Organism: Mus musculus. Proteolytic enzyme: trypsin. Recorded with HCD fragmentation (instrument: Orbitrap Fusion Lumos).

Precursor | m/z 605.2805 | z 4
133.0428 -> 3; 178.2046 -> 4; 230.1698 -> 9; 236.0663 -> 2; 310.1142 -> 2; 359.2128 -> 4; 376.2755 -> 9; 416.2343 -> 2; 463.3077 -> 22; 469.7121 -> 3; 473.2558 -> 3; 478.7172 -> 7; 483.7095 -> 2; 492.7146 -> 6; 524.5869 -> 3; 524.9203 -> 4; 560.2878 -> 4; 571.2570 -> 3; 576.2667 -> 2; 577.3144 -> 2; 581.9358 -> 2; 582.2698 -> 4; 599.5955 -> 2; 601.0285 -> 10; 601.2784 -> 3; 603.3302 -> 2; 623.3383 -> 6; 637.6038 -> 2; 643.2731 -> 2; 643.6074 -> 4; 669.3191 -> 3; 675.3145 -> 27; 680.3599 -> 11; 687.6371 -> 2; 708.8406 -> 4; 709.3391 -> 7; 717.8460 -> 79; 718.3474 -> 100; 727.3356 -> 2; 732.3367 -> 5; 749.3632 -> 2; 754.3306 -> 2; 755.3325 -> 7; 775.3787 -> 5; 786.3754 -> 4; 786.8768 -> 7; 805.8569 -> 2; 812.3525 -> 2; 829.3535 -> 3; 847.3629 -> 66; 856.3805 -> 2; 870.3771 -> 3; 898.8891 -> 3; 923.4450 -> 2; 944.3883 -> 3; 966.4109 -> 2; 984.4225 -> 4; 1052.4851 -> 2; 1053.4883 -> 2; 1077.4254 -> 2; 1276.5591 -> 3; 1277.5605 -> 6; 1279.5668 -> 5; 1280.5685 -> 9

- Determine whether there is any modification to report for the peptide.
  Yes, modified as follows: a TMT 6/10/11-plex tag on the N-terminus, carbamidomethylation on C17 and a TMT 6/10/11-plex tag on K19.

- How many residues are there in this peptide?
  Number of residues: 19.

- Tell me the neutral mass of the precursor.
  2417.093 Da = 4 × (m/z − 1.00728).

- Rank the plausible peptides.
  [+229.1629]-EGGSDGDHPEREGGEGC[+57.0215]SK[+229.1629] [0.99]

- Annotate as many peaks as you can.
  imm(C(cam)) at 133.0428; tag ion at 230.1698; internal-GDH at 310.1142; b1 at 359.2128; y1 at 376.2755; b2 at 416.2343; y2 at 463.3077; b3 at 473.2558; b8-H2O++ at 483.7095; b8++ at 492.7146; y12+++ at 524.5869; y12+++ M+1 at 524.9203; b4 at 560.2878; y14+++ at 581.9358; p-NH3++++ at 601.0285; p-NH3++++ M+1 at 601.2784; y3 at 623.3383; y10++ at 669.3191; b5 at 675.3145; y4 at 680.3599; y11-H2O++ at 708.8406; y11-NH3++ at 709.3391; y11++ at 717.8460; y11++ M+1 at 718.3474; b6 at 732.3367; y12++ at 786.3754; y12++ M+1 at 786.8768; b7-H2O at 829.3535; b7 at 847.3629; y7 at 923.4450; b8-H2O at 966.4109; b8 at 984.4225; y8 at 1052.4851; y8 M+1 at 1053.4883

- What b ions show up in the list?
  b1, b2, b3, b4, b5, b6, b7 and b8.

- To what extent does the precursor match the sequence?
  Compared with the calculated m/z (605.2803), the error amounts to +0.4 ppm.

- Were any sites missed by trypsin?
  Yes: after R11 (1 in all).

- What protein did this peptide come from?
  17S U2 SnRNP complex component HTATSF1 (Htatsf1, Q8BGC0), residues 452 to 470.